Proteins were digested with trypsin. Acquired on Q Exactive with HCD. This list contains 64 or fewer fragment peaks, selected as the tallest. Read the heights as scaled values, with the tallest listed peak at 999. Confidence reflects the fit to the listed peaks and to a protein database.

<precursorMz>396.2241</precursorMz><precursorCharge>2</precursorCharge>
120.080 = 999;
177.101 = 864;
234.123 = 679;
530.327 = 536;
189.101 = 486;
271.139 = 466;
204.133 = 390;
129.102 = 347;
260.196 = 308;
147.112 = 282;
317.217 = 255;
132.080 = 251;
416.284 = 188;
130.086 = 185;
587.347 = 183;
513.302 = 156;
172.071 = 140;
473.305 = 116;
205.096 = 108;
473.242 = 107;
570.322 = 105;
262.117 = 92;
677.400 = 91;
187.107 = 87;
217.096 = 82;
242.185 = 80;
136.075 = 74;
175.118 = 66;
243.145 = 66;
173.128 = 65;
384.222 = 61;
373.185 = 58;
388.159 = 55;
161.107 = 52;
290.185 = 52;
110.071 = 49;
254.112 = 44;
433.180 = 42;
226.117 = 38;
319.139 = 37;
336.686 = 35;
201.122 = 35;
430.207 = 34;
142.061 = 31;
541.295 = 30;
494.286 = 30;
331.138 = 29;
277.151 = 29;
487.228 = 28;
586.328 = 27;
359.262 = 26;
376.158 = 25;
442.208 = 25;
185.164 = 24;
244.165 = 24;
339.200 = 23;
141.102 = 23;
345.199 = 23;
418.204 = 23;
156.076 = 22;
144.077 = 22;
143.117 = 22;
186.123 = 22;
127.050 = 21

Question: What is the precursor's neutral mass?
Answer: Result 790.434 Da; calc: (m/z − 1.00728) × 2.

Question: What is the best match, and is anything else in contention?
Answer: [+57.0215]-GFNGVIK (confidence 85%)

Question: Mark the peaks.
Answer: 120.08 (imm F), 129.10 (y(1)-H2O+), 130.09 (y(1)-NH3+), 144.08 (NG-CO internal), 147.11 (y(1)+), 172.07 (NG internal), 234.12 (a(2)+), 242.19 (y(2)-H2O+), 260.20 (y(2)+), 262.12 (b(2)+), 271.14 (NGV internal), 319.14 (FNG internal), 339.20 (y(6)++), 359.26 (y(3)+), 376.16 (b(3)+), 384.22 (NGVI internal), 416.28 (y(4)+), 418.20 (FNGV internal), 433.18 (b(4)+), 513.30 (y(5)-NH3+), 530.33 (y(5)+), 677.40 (y(6)+)